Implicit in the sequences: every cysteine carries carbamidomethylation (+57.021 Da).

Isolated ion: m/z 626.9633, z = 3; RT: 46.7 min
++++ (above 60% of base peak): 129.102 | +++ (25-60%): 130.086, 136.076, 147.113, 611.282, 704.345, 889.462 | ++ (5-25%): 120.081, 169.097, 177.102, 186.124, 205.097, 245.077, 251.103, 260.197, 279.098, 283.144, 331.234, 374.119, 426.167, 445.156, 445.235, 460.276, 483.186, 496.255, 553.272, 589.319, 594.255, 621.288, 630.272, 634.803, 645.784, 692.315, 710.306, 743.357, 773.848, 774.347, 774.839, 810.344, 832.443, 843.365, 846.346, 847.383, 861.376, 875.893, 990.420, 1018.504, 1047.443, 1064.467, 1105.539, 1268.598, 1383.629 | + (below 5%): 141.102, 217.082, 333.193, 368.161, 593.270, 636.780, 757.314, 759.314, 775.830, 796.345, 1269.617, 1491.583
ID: KGFYDYSEGKDEEAIK 0.99
Mods: none
Calculated monoisotopic mass: 1877.8683 Da
Error: -0.1 ppm
Measured neutral mass: 1877.868 Da
Explained peaks: y1 (147.113) | y2 (260.197) | y3 (331.234) | y4 (460.276) | y5 (589.319) | y6 (704.345) | y7 (832.443) | y8 (889.462) | y8^2 (445.235) | y9 (1018.504) | y10 (1105.539) | y10^2 (553.272) | y11 (1268.598) | y11^2 (634.803) | y12 (1383.629) | y12^2 (692.315) | y13^2 (773.848) | y14^2 (847.383) | y15^2 (875.893) | b2 (186.124) | b3 (333.193) | b4 (496.255) | b5 (611.282) | b6 (774.347) | b7 (861.376) | b8 (990.420) | b9 (1047.443) | b11^2 (645.784) | b12^2 (710.306) | b14^2 (810.344) | y1-H2O (129.102) | y1-NH3 (130.086) | b2-NH3 (169.097) | b5-H2O (593.270) | b5-NH3 (594.255) | b6-NH3 (757.314) | b7-H2O (843.365) | b11-H2O^2 (636.780) | precursor-NH3^3 (621.288) | int(GF-CO) (177.102) | int(GF) (205.097) | int(SE) (217.082) | int(DE) (245.077) | int(YS) (251.103) | int(YD) (279.098) | int(GFY) (368.161) | int(DEE) (374.119) | int(FYD) (426.167) | int(DEEA) (445.156) | int(GFYD) (483.186) | imm(F) (120.081) | imm(Y) (136.076)

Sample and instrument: The proteins were cleaved with trypsin. Setup: Orbitrap Exploris 480, HCD.